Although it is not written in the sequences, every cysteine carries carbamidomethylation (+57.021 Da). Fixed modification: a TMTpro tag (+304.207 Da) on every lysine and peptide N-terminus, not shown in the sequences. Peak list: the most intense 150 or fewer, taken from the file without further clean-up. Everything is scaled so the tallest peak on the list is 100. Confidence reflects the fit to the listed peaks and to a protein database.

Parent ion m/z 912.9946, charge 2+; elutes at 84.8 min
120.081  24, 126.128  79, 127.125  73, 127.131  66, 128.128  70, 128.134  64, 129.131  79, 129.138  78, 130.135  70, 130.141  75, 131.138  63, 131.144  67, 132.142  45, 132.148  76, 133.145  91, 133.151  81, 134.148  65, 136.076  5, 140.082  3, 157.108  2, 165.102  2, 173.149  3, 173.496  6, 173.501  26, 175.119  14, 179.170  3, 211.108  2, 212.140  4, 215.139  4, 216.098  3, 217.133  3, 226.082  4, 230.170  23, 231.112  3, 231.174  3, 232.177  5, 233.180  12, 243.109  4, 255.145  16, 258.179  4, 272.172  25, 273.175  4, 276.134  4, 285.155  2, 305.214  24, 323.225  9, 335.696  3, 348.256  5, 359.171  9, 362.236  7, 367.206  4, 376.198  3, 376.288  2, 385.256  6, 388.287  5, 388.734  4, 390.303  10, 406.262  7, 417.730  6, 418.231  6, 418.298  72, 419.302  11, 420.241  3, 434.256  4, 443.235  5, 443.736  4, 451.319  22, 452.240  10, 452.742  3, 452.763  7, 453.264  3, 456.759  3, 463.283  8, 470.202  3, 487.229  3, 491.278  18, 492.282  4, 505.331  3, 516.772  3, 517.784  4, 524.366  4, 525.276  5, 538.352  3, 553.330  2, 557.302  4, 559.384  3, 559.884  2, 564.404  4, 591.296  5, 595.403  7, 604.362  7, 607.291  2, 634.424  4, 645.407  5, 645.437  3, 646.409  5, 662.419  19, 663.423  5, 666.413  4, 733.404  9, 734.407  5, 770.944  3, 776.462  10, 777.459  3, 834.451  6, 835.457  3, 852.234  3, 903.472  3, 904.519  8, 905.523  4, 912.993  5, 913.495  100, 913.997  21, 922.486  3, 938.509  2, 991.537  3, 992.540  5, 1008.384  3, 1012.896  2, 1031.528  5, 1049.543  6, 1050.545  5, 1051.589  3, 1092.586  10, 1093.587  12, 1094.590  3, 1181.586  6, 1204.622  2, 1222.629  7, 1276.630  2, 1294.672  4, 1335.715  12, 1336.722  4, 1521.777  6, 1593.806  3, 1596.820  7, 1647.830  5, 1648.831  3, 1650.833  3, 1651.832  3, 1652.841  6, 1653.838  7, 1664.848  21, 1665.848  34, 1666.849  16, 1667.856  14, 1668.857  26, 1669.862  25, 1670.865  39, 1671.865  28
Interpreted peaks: immonium F (120.081), reporter (126.128), reporter (127.125), reporter (127.131), reporter (128.128), reporter (128.134), reporter (129.131), reporter (129.138), reporter (130.135), reporter (130.141), reporter (131.138), reporter (131.144), reporter (132.142), reporter (132.148), reporter (133.145), reporter (133.151), reporter (134.148), y1-H2O (157.108), y1 (175.119), y2-NH3 (255.145), y2 (272.172), y2 M+1 (273.175), intact tag (305.214), b1 (362.236), y3 (385.256), a2 (463.283), b2 (491.278), b2 M+1 (492.282), b3 (604.362), y5 (645.407), b4 (733.404), b4 M+1 (734.407), b5 (834.451), b5 M+1 (835.457), b6-H2O (903.472), parent 2+ (912.993), y8 (991.537), b7-H2O (1031.528), b7 (1049.543), b7 M+1 (1050.545), y9 (1092.586), y9 M+1 (1093.587), y9 M+2 (1094.590), b9-NH3 (1276.630)
Proposed peptide: GEIETSQMLFIPR
Match confidence: secure, 99%
Lower-ranked matches: none
Mods: only the fixed ones
Calculated monoisotopic mass: 1823.9776 Da
Cleavages seen: 10 of 12
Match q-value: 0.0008
Source protein: A-kinase anchor protein SPHKAP (Sphkap, P0C6C0)
Protein's organism: Rattus norvegicus

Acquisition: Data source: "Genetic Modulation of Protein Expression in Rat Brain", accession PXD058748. Origin (species): Rattus norvegicus. The sample: material: whole brain. enzyme=trypsin. For these measurements the instrument was Orbitrap Fusion and fragmentation was done by HCD.